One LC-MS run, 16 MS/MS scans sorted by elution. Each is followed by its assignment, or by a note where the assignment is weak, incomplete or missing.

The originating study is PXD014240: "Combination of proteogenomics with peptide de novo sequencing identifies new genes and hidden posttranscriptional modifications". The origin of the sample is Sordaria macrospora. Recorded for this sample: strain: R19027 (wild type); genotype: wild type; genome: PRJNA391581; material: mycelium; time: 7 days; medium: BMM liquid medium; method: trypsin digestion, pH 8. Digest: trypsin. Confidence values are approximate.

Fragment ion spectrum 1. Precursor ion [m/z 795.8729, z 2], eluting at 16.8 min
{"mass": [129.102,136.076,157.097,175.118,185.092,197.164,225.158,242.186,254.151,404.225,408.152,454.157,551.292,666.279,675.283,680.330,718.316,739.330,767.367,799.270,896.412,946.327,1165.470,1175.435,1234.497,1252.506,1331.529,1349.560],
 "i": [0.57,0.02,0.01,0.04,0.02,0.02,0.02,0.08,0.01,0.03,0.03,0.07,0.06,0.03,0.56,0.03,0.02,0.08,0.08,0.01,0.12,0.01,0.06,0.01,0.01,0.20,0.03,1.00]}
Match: LKPSN[Ammonia-loss]GDESEFTQR [moderate, 70%]
Annotation: 157.10: int. PS-CO, 175.12: y1, 185.09: int. PS, 225.16: b2-NH3, 242.19: b2, 404.23: y3, 454.16: int. PSN[Ammonia-loss]GD, 551.29: y4, 666.28: y12-H2O++, 675.28: y12++, 680.33: y5, 739.33: y13++, 767.37: y6, 896.41: y7, 1165.47: y10, 1234.50: y11-H2O, 1252.51: y11, 1349.56: y12

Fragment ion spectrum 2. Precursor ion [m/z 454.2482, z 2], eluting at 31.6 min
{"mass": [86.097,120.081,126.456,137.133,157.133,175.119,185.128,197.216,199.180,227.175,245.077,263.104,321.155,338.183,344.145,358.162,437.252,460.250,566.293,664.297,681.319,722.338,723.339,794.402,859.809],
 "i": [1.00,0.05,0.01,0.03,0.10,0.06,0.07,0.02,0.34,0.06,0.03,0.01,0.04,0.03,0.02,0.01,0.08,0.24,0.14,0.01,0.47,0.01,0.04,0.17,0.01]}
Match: ILDEVYR [very high, 99%]
Error: +0.8 ppm | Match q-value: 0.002 | Peptide ends: one end was not made by the enzyme | Residues whose order the peaks leave open: none
Annotation: 86.10: imm(L/I), 175.12: y1, 199.18: a2, 227.18: b2, 245.08: int. DE, 321.16: y2-NH3, 338.18: y2, 344.15: int. DEV, 358.16: int. LDE, 437.25: y3, 566.29: y4, 664.30: y5-NH3, 681.32: y5, 794.40: y6

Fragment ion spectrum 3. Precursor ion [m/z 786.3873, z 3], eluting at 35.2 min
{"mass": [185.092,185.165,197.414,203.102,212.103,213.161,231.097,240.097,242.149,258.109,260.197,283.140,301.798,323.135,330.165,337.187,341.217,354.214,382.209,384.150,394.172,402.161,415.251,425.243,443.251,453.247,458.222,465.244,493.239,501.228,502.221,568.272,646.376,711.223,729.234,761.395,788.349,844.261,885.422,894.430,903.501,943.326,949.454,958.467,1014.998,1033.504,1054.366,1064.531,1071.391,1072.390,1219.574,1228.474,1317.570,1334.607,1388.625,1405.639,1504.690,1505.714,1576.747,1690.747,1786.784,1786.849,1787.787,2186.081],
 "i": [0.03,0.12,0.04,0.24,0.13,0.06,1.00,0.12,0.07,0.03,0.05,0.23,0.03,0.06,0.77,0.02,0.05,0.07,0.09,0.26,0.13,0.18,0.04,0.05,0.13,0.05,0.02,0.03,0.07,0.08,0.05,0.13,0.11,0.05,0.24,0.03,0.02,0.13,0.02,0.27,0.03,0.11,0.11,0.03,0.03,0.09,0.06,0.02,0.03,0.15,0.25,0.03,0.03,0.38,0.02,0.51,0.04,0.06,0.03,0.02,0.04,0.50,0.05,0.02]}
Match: TEVIQPNAVAN[Deamidated]GESNADKEELK [very high, 99%]
Error: +0.3 ppm | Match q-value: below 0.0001 | Residues whose order the peaks leave open: T1-E2, P6-A8, G12-E13, S14-A16, K18-E20, L21-K22
Annotation: 185.17: int. VI-CO, 203.10: a2, 212.10: int. PN, 213.16: int. VI, 231.10: b2, 242.15: int. IQ, 260.20: y2, 283.14: int. PNA, 330.17: b3, 341.22: int. VIQ, 382.21: int. PNAV, 402.16: int. ESNA, 415.25: a4, 425.24: b4-H2O, 443.25: b4, 453.25: int. IQPN, 568.27: int. PNAVAN[Deamidated], 646.38: y5, 761.40: y6, 885.42: y17-NH3++, 949.45: y18-NH3++, 1033.50: y9, 1219.57: y11, 1317.57: y12-NH3, 1334.61: y12, 1388.63: y13-NH3, 1405.64: y13, 1504.69: y14, 1786.85: y17

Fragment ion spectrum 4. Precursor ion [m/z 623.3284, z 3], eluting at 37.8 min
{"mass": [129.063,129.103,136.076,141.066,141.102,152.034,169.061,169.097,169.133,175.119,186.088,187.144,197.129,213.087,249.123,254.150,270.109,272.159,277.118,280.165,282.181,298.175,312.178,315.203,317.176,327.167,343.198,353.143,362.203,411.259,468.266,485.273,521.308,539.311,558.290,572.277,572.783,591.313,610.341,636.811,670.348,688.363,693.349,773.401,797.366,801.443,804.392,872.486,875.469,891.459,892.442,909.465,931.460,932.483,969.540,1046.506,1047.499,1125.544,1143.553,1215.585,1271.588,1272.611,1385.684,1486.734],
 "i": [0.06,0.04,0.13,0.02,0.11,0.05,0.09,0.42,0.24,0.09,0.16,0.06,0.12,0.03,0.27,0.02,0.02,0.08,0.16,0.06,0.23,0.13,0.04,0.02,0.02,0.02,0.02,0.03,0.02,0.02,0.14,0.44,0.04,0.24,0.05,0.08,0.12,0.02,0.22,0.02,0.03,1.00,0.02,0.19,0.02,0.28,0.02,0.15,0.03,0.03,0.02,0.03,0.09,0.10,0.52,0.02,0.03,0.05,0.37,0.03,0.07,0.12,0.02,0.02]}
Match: GQPVTLGAPDGTYAAGVHR selected as M+1 [high, 90%]
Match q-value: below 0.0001 | Residues whose order the peaks leave open: G1-Q2, P3-L6, G7-A8, G11-T12, G16-V17
Annotation: 136.08: imm(Y), 169.06: b2-NH3, 175.12: y1, 186.09: b2, 254.15: int. TLG-H2O, 270.11: int. PDG, 272.16: int. TLG, 280.17: int. PVT-H2O, 298.18: int. PVT, 312.18: y2, 343.20: int. TLGA, 411.26: int. PVTL, 468.27: y4, 539.31: y5, 572.28: y11++, 572.78: y11++ isotope, 610.34: y6, 773.40: y7, 931.46: y9, 1046.51: y10, 1125.54: y11-H2O, 1143.55: y11, 1271.59: y13

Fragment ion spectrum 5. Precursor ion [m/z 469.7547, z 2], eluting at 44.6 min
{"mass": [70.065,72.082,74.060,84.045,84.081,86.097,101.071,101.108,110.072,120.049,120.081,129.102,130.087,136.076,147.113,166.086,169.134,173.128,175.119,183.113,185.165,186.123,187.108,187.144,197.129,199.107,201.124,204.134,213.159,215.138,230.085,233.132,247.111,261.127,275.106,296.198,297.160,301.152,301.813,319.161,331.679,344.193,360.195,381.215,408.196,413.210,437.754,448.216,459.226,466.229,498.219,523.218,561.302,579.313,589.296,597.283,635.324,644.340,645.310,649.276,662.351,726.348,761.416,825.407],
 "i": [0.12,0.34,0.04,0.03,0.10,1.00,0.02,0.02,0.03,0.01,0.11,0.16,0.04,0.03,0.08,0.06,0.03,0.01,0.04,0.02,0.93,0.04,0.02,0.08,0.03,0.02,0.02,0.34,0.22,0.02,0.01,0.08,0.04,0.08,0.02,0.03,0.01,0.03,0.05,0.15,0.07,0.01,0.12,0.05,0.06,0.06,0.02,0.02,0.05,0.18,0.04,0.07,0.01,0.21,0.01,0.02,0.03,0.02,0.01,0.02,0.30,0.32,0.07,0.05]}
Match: LVM[Oxidation]LFDGK [very high, 99%]
Error: +0.6 ppm | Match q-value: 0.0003 | Peptide ends: one end was not made by the enzyme | Residues whose order the peaks leave open: none
Annotation: 72.08: imm(V), 84.08: imm(K-NH3), 86.10: imm(L/I), 101.11: imm(K), 120.08: imm(F), 129.10: y1-H2O, 130.09: y1-NH3, 147.11: y1, 185.17: a2, 186.12: y2-H2O, 187.11: y2-NH3, 204.13: y2, 213.16: b2, 233.13: int. M[Oxidation]L-CO, 247.11: int. VM[Oxidation], 261.13: int. M[Oxidation]L, 296.20: b3-CH4SO, 301.15: y3-H2O, 319.16: y3, 360.20: b3, 381.22: y7-CH4SO++, 408.20: int. M[Oxidation]LF, 413.21: y7++, 437.75: parent-CH4SO++, 448.22: y4-H2O, 466.23: y4, 523.22: int. M[Oxidation]LFD, 561.30: y5-H2O, 579.31: y5, 662.35: y6-CH4SO, 726.35: y6, 761.42: y7-CH4SO

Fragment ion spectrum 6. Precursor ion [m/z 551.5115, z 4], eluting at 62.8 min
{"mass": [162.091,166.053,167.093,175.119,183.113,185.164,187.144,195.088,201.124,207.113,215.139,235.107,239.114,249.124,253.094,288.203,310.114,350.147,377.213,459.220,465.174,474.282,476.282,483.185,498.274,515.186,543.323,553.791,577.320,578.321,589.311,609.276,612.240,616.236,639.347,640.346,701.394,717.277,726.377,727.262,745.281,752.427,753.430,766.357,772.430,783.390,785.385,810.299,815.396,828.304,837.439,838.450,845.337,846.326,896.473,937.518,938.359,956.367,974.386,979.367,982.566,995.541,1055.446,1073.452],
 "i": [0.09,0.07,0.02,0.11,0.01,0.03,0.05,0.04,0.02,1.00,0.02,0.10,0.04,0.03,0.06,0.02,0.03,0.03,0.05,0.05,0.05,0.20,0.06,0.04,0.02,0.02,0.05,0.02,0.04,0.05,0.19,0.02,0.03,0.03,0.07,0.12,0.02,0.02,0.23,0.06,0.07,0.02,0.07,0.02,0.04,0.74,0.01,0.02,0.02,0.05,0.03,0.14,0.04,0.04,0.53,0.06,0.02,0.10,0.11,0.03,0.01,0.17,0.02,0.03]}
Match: SFETHDFDTQVLGHDWLR [very high, 99%]
Error: +1.8 ppm | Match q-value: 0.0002 | Peptide ends: one end was not made by the enzyme | Residues whose order the peaks leave open: S1-F2, E3-D6, F7-Q10, G13-H14
Annotation: 167.09: int. GH-CO, 175.12: y1, 195.09: int. GH, 207.11: a2, 235.11: b2, 239.11: int. TH, 253.09: int. HD, 288.20: y2, 310.11: int. GHD, 474.28: y3, 483.19: int. ETHD, 498.27: y8++, 515.19: int. HDFD, 553.79: y9-NH3++, 589.31: y4, 717.28: b6, 766.36: y6-NH3, 783.39: y6, 896.47: y7, 995.54: y8

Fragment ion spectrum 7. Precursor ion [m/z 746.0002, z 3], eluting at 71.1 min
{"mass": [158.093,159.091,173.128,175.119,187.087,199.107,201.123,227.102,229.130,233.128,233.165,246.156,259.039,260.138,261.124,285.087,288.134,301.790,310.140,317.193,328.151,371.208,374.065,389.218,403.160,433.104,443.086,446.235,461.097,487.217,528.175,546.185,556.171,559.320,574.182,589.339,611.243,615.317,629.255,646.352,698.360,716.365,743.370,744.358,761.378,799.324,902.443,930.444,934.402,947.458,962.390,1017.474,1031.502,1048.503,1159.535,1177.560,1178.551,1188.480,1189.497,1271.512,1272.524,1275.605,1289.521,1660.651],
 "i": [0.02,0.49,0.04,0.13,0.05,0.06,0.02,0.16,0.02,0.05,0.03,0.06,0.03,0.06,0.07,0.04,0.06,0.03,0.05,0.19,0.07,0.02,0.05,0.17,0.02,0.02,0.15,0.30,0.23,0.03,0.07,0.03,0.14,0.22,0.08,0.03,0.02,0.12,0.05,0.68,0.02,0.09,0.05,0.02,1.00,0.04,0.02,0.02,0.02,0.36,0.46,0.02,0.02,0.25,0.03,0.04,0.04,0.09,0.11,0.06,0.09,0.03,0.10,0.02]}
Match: C[Pyro-carbamidomethyl]DDSIKPYPETWDSLEAAR [moderate, 75%]
Annotation: 158.09: y1-NH3, 159.09: imm(W), 173.13: int. SI-CO, 175.12: y1, 199.11: int. PE-CO, 201.12: int. SI, 227.10: int. PE, 229.13: y2-NH3, 233.13: int. PY-CO, 246.16: y2, 259.04: b2, 260.14: int. TW-CO, 261.12: int. PY, 288.13: int. TW, 310.14: int. PET-H2O, 317.19: y3, 328.15: int. PET, 374.07: b3, 389.22: int. KPY, 403.16: int. TWD, 433.10: a4, 443.09: b4-H2O, 446.24: y4, 461.10: b4, 487.22: int. PYPE, 546.19: a5, 556.17: b5-H2O, 559.32: y5, 574.18: b5, 629.26: int. PETWD, 646.35: y6, 743.37: y7-H2O, 744.36: y7-NH3, 761.38: y7, 799.32: b7, 934.40: a8, 947.46: y8, 962.39: b8, 1048.50: y9, 1159.54: y10-H2O, 1188.48: b10, 1660.65: b14-NH3

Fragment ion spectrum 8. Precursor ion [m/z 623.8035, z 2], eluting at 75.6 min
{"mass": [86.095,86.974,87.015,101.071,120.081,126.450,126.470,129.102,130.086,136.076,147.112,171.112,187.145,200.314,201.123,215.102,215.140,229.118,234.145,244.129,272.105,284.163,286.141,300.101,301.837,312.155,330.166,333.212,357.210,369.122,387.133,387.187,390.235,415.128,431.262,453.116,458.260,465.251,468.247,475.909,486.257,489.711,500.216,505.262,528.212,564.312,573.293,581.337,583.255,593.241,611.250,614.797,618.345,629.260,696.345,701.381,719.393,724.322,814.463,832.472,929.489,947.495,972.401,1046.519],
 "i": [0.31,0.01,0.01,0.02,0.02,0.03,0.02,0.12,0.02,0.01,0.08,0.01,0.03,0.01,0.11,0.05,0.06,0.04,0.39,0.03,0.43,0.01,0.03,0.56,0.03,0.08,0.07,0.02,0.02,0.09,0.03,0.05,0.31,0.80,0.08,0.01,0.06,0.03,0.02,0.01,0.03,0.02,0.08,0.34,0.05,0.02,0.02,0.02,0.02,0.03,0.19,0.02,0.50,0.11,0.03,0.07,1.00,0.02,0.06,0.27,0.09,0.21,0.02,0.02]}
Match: C[Pyro-carbamidomethyl]GVDLTLDGVSK [moderate, 70%]
Annotation: 86.10: imm(L/I), 129.10: y1-H2O, 130.09: y1-NH3, 147.11: y1, 187.15: int. LT-CO, 201.12: int. DL-CO, 215.10: int. VD, 215.14: int. LT, 229.12: int. DL, 234.15: y2, 244.13: int. GVS, 272.11: a3, 286.14: int. LDG, 300.10: b3, 312.16: int. DLT-H2O, 330.17: int. DLT, 333.21: y3, 387.13: a4, 387.19: int. TLDG, 390.24: y4, 415.13: b4, 465.25: y9-H2O++, 500.22: a5, 505.26: y5, 528.21: b5, 611.25: b6-H2O, 614.80: parent-H2O++, 618.35: y6, 629.26: b6, 701.38: y7-H2O, 719.39: y7, 814.46: y8-H2O, 832.47: y8, 929.49: y9-H2O, 947.50: y9

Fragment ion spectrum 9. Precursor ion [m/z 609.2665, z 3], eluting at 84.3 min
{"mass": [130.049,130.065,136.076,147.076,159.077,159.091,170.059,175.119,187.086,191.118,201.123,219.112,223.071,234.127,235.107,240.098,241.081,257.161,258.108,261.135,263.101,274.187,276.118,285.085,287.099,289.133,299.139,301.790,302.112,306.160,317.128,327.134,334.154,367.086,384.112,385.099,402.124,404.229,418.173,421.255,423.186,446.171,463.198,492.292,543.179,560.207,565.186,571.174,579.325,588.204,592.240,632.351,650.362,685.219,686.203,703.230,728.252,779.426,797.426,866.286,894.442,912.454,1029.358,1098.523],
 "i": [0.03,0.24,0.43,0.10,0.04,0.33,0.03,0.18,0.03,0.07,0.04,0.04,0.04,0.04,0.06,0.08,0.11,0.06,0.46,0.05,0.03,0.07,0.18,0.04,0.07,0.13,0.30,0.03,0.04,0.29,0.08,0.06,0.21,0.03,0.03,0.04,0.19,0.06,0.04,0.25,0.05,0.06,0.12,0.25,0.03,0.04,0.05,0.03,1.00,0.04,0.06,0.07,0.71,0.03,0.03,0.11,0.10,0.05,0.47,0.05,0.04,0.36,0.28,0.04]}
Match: YYN[Deamidated]GNDWDFASAFVR [moderate, 80%]; YYNGN[Deamidated]DWDFASAFVR [very low, 15%]
Annotation (first sequence): 136.08: imm(Y), 159.08: int. AS, 159.09: imm(W), 175.12: y1, 191.12: int. FA-CO, 219.11: int. FA, 235.11: int. DF-CO, 257.16: y2-NH3, 263.10: int. DF, 274.19: y2, 287.10: int. N[Deamidated]GN, 299.14: a2, 302.11: int. DW, 327.13: b2, 402.12: int. N[Deamidated]GND, 404.23: y3-NH3, 421.26: y3, 492.29: y4, 579.33: y5, 632.35: y6-H2O, 650.36: y6, 728.25: b6, 779.43: y7-H2O, 797.43: y7, 894.44: y8-H2O, 912.45: y8, 1029.36: b8

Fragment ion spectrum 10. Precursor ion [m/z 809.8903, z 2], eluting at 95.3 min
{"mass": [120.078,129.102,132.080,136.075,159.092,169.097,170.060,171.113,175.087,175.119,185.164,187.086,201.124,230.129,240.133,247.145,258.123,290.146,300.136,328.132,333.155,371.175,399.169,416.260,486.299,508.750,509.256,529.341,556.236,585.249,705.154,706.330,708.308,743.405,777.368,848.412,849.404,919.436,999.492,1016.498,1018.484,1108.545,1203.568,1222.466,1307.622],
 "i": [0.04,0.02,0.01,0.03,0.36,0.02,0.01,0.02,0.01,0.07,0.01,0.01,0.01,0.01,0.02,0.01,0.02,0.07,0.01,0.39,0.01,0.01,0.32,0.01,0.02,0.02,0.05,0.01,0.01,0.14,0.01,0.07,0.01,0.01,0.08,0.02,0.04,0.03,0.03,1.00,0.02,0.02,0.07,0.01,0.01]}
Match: C[Carbamidomethyl]LAAWPAAASITDDR selected as M+1 [very high, 99%]
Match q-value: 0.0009 | Residues whose order the peaks leave open: C1-W5, I11-D13
Annotation: 159.09: imm(W), 169.10: int. PA, 175.12: y1, 201.12: int. SI, 230.13: int. AW-CO, 240.13: int. PAA, 258.12: int. AW, 290.15: y2, 508.75: y10++, 509.26: y10++ isotope, 706.33: y6, 777.37: y7, 848.41: y8, 919.44: y9, 999.49: b10, 1016.50: y10

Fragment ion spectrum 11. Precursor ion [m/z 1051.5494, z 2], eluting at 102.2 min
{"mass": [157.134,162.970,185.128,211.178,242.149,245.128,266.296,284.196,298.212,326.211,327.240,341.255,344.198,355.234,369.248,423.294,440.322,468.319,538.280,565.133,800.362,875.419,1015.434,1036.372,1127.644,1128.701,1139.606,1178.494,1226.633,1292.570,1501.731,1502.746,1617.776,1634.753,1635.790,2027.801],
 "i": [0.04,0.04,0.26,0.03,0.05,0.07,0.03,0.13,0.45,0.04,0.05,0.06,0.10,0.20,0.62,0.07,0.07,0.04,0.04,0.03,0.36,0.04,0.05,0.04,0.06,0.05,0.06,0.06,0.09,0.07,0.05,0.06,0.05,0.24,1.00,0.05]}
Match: ALLAVPFVLYSQPHGVFED [moderate, 80%]
Annotation: 157.13: a2, 185.13: b2, 245.13: int. PF, 284.20: int. LAV, 298.21: b3, 341.26: a4, 344.20: int. VPF, 369.25: b4, 440.32: a5, 468.32: b5, 538.28: int. PHGVF, 800.36: y7, 1015.43: y9, 1178.49: y10, 1617.78: y14-NH3, 1634.75: y14

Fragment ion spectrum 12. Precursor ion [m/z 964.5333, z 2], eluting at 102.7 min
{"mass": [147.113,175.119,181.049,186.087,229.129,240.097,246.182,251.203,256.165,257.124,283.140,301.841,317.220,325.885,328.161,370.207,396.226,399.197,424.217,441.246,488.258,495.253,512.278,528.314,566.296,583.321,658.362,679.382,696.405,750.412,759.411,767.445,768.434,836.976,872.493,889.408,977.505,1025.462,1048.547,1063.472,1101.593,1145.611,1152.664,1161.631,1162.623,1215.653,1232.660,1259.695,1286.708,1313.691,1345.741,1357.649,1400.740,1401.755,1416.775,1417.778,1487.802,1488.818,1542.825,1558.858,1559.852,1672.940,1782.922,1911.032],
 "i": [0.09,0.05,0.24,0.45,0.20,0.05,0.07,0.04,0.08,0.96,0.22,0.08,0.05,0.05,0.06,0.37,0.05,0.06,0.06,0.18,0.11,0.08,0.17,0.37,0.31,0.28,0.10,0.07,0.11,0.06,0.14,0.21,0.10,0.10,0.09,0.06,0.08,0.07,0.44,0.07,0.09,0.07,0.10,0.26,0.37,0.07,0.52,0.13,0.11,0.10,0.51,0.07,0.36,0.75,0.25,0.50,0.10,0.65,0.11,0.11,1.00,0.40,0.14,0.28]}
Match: NAAIAAALAIAEAINPNAVK + a sodium ion in place of a proton (+21.982 Da) (site open) [high, 90%]
Annotation: 147.11: y1, 186.09: b2, 229.13: a3, 240.10: b3-NH3, 246.18: y2, 256.17: int. AAI, 257.12: b3, 283.14: int. PNA, 317.22: y3, 370.21: b4, 396.23: int. AINP, 424.22: b5-NH3, 441.25: b5, 495.25: b6-NH3, 512.28: b6, 528.31: y5, 566.30: b7-NH3, 583.32: b7, 679.38: b8-NH3, 696.41: b8, 750.41: b9-NH3, 767.45: b9, 977.51: y9, 1048.55: y10, 1161.63: y11, 1232.66: y12, 1286.71: b14, 1345.74: y13, 1400.74: b15, 1416.78: y14, 1487.80: y15, 1558.86: y16

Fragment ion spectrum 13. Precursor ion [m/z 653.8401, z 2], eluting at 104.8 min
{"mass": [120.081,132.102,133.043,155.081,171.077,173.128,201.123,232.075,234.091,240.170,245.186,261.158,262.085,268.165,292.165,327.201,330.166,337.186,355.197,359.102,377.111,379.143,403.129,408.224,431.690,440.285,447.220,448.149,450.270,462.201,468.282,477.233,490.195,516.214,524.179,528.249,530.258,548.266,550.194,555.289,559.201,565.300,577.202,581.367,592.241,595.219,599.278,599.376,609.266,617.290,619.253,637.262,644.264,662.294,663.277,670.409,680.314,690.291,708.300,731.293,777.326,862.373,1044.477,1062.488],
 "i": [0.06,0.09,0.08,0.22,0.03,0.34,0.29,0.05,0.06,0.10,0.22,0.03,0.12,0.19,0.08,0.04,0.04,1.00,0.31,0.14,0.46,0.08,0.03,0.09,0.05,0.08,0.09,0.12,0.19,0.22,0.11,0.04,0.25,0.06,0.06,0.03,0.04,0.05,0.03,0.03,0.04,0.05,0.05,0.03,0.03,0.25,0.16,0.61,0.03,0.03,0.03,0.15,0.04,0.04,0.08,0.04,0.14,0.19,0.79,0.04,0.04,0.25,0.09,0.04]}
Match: C[Carbamidomethyl]TDIFAPGLSIL [very high, 99%]
Error: +1.4 ppm | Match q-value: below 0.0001 | Peptide ends: one end was not made by the enzyme | Residues whose order the peaks leave open: C1-T2, P7-G8, L9-S10
Annotation: 120.08: imm(F), 132.10: y1, 133.04: a1, 155.08: int. PG, 173.13: int. LS-CO, 201.12: int. LS, 234.09: a2, 245.19: y2, 261.16: int. IF, 262.09: b2, 268.17: int. PGL, 330.17: int. TDI, 355.20: int. PGLS, 359.10: b3-H2O, 377.11: b3, 447.22: int. DIFA, 462.20: a4, 468.28: int. PGLSI, 477.23: int. TDIF, 490.20: b4, 581.37: y6-H2O, 599.38: y6, 609.27: a5, 619.25: b5-H2O, 637.26: b5, 670.41: y7, 690.29: b6-H2O, 708.30: b6, 862.37: b8, 1044.48: b10-H2O, 1062.49: b10

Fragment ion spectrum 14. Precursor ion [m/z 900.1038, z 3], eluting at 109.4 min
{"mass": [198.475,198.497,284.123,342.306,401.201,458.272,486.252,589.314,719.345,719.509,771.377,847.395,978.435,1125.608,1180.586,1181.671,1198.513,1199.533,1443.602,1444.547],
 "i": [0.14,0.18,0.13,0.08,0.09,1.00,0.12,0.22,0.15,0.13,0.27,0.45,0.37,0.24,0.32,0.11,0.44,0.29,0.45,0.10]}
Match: ATEVALDAIQILGGM[Oxidation]GYMEEMPVSR selected as M+1 [high, 90%]
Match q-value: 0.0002 | Residues whose order the peaks leave open: A1-V4, A5-A8, I9-I11, L12-M15, G16-Y17, P22-R25
Annotation: 284.12: b3-H2O, 401.20: b4, 458.27: y4, 589.31: y5, 771.38: b8, 847.40: y7, 978.44: y8, 1125.61: b11, 1198.51: y10

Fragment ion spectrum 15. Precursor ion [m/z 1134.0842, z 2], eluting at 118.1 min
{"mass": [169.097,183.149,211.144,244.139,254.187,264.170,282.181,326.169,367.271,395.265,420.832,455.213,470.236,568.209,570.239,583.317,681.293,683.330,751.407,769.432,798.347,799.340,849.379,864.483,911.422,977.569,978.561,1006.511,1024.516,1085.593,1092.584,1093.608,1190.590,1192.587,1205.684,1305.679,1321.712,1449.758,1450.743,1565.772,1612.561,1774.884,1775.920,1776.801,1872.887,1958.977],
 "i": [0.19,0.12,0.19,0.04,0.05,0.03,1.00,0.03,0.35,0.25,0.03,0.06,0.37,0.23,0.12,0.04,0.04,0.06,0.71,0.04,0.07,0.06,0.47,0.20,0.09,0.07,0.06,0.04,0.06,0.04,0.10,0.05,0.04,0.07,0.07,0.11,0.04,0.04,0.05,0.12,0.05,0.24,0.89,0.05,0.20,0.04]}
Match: LPALPIDEDLDILPALPES[Phospho]R [very high, 98%]
Error: +1.8 ppm | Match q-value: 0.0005 | Residues whose order the peaks leave open: L1-P2, P5-L10, P14-A15, P17-R20
Annotation: 169.10: int. PA, 183.15: a2, 211.14: b2, 244.14: y2-H3PO4, 254.19: a3, 264.17: b3-H2O, 282.18: b3, 326.17: int. PID, 395.27: b4, 455.21: int. PIDE, 470.24: y4-H3PO4, 568.21: y4, 570.24: int. PIDED, 583.32: y5-H3PO4, 681.29: y5, 751.41: y7-H3PO4, 849.38: y7, 864.48: y8-H3PO4, 977.57: y9-H3PO4, 1092.58: y10-H3PO4, 1190.59: y10, 1192.59: b11, 1205.68: y11-H3PO4, 1305.68: b12, 1449.76: y13-H3PO4, 1774.88: y16-H3PO4, 1872.89: y16

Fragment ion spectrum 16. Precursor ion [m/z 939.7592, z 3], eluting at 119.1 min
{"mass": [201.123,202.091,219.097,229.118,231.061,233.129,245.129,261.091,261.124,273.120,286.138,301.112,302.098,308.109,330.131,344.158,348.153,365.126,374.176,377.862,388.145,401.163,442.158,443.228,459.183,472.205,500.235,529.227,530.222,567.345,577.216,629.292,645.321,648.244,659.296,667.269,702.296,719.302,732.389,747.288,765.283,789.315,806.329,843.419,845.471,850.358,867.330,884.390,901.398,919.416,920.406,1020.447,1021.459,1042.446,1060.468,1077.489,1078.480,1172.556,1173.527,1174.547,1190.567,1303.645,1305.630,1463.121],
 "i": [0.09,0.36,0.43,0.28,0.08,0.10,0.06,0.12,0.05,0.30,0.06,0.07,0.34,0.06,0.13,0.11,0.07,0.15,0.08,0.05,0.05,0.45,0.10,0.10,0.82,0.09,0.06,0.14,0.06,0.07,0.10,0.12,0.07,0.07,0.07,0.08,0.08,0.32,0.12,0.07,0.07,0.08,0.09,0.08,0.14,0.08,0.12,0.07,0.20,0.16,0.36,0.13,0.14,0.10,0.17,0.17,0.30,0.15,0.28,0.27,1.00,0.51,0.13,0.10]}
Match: ASNADPYSITGIIMETC[Carbamidomethyl]FGAVDDAVEA [high, 90%]
Error: +1.3 ppm | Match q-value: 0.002 | Peptide ends: one end was not made by the enzyme | Residues whose order the peaks leave open: A1-N3, P6-Y7, M14-V25, E26-A27
Annotation: 201.12: int. SI, 219.10: y2, 229.12: int. VE, 231.06: int. DD, 233.13: int. PY-CO, 245.13: int. IM, 261.09: int. ME, 261.12: int. PY, 273.12: b3, 286.14: int. AVD, 301.11: int. NAD, 302.10: int. DDA, 308.11: int. C[Carbamidomethyl]F, 330.13: int. VDD, 344.16: b4, 348.15: int. PYS, 365.13: int. C[Carbamidomethyl]FG, 374.18: int. IME, 388.15: int. SNAD, 401.16: int. AVDD, 442.16: b5-NH3, 459.18: b5, 719.30: b7, 789.32: b8-NH3, 806.33: b8, 901.40: b9-H2O, 919.42: b9, 1020.45: b10, 1021.46: b10 isotope, 1060.47: b11-NH3, 1077.49: b11, 1172.56: b12-H2O, 1173.53: b12-NH3, 1190.57: b12, 1303.65: b13